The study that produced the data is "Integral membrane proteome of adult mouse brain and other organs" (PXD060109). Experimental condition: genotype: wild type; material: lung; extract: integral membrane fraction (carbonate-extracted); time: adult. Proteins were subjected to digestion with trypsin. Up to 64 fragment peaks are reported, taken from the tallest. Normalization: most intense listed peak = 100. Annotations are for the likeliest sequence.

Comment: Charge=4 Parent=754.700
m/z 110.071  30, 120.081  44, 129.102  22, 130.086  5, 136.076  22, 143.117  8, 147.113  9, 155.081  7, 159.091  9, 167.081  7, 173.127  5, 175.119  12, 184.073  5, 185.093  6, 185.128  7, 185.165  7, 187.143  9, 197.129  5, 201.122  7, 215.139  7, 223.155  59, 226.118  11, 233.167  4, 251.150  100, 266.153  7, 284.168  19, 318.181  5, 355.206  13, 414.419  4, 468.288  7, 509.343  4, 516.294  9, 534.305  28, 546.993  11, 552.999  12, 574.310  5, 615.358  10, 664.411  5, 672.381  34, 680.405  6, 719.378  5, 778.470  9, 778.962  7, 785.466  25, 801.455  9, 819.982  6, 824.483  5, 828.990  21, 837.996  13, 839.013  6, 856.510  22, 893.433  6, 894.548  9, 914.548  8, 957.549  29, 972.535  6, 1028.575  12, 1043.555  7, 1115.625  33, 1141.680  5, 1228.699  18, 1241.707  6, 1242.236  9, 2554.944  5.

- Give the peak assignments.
  - b2, 251.150
- a2, 223.155
- F immonium, 120.081
- y6, 672.381
- y11, 1115.625
- H immonium, 110.071
- y9, 957.549
- b5, 534.305
- y7, 785.466
- y1-H2O, 129.102
- y8, 856.510
- y16++, 828.990
- y2, 284.168
- y12, 1228.699
- b16++, 837.996
- y3, 355.206
- y10, 1028.575
- y16+++, 552.999
- y5, 615.358
- b15-H2O++, 778.470
- y1, 147.113
- b5-H2O, 516.294
- int. LT-CO, 187.143
- b17++, 894.548
- b8, 801.455
- b9, 914.548
- int. LS, 201.122
- b15-NH3++, 778.962
- int. AL, 185.128
- int. PS-H2O, 167.081
- y4, 468.288
- int. PG, 155.081
- int. LT, 215.139
- b13++, 680.405
- int. PS, 185.093
- y16-H2O++, 819.982
- int. LFG, 318.181
- int. VP, 197.129
- int. LS-CO, 173.127
- y1-NH3, 130.086
- int. PGLLK, 509.343

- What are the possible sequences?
  HLPSVPGLLKLFGLTTILSATALGFLAHK
Assignment confidence: 99%

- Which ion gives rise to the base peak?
  mz=251.150; ion=b2; description=the first 2 residues (HL), charge 1+